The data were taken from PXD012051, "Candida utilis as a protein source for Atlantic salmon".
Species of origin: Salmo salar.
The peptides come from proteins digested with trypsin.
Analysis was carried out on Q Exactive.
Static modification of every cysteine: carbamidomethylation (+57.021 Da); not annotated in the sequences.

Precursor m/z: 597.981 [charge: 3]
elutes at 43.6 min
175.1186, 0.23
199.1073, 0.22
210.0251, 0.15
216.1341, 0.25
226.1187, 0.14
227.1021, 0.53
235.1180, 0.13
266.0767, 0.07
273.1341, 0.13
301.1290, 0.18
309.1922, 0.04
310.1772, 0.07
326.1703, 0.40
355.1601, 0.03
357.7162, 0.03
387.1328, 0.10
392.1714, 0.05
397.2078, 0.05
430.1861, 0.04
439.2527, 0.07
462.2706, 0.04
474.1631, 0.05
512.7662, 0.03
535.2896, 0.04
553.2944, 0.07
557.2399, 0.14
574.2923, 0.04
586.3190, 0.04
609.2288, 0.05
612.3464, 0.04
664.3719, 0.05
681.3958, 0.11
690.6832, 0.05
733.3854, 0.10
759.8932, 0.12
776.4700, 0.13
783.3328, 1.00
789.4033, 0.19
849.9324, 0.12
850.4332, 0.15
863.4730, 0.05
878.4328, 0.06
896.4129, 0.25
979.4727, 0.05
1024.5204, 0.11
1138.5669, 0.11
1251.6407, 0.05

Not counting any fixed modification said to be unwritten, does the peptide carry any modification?
No modifications to list.

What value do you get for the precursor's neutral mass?
1790.921 Da, found by subtracting 1.00728 from the m/z and multiplying the difference by 3.

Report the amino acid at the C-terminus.
K = lysine.

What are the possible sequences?
SKPEVLNKLPECSYK
Probability correct: 99%
Close rivals: n/a

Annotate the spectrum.
| m/z | ion |
|---|---|
| 310.1772 | y2 +YK |
| 397.2078 | y3 +S |
| 199.1073 | y3^2 |
| 557.2399 | y4 +C |
| 783.3328 | y6 +PE |
| 392.1714 | y6^2 |
| 896.4129 | y7 +L |
| 1024.5204 | y8 +K |
| 512.7662 | y8^2 |
| 1138.5669 | y9 +N |
| 1251.6407 | y10 +L |
| 216.1341 | b2 +SK |
| 326.1703 | int(PEV) |
| 387.1328 | int(PEC) |
| 439.2527 | int(PEVL) |
| 474.1631 | int(PECS) |
| 553.2944 | int(PEVLN) |
| 681.3958 | int(PEVLNK) |

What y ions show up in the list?
y2, y3, y4, y6, y7, y8, y9 and y10.

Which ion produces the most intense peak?
What appears at m/z 783.3328 is y6, namely the last 6 residues (PECSYK), charge 1+.

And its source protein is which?
EGF-like domain-containing protein (LOC106606371, A0A1S3S0Q1), residues 374 to 388.